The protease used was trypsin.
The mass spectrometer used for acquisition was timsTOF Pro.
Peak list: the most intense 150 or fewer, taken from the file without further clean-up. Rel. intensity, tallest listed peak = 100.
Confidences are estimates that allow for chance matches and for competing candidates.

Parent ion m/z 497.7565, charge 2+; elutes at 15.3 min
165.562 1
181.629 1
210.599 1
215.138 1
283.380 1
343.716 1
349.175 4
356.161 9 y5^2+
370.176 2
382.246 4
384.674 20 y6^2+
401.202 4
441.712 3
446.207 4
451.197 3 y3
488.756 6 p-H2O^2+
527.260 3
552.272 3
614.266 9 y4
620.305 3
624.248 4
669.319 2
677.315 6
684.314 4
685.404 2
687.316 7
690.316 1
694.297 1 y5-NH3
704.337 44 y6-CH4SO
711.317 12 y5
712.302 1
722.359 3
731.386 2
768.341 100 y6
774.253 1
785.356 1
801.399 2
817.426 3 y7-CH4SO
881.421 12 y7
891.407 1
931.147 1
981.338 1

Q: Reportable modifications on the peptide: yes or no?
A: Yes. Modification entry: oxidation on M6.

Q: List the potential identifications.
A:
1. LLGPYM(+15.99)ER (confident)